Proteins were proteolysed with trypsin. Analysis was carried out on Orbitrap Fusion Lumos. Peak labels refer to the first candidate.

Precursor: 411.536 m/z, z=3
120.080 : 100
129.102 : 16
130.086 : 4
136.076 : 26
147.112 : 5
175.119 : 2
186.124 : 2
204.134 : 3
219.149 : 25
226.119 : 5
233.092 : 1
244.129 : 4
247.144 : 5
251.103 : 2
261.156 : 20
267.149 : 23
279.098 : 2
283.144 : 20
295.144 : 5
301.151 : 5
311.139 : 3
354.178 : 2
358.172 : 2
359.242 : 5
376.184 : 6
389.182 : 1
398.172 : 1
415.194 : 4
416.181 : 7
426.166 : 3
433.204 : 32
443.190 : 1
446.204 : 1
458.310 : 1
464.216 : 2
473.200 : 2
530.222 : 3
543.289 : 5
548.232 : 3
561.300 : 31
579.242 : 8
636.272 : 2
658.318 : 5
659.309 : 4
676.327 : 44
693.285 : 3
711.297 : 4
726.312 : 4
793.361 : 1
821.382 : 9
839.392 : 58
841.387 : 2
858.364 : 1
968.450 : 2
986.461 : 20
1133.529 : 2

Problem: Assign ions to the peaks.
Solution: 147.112 -> y1 +K | 204.134 -> y2 +G | 261.156 -> y3 +G | 376.184 -> y4 +D | 433.204 -> y5 +G | 561.300 -> y6 +K | 676.327 -> y7 +D | 839.392 -> y8 +Y | 986.461 -> y9 +F | 1133.529 -> y10 +F | 247.144 -> b2 +VF | 129.102 -> y1-H2O | 130.086 -> y1-NH3 | 186.124 -> y2-H2O | 244.129 -> y3-NH3 | 358.172 -> y4-H2O | 415.194 -> y5-H2O | 416.181 -> y5-NH3 | 543.289 -> y6-H2O | 658.318 -> y7-H2O | 821.382 -> y8-H2O | 968.450 -> y9-H2O | 219.149 -> a2 | 251.103 -> internal YD-CO | 267.149 -> internal FF-CO | 279.098 -> internal YD | 283.144 -> internal FY-CO | 295.144 -> internal FF | 301.151 -> internal DKG | 311.139 -> internal FY | 426.166 -> internal FYD | 464.216 -> internal YDKG | 120.080 -> F immonium | 136.076 -> Y immonium

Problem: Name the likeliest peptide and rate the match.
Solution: VFFYDKGDGGK (prob. 99%)

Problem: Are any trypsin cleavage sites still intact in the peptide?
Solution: After K6; 1 in total.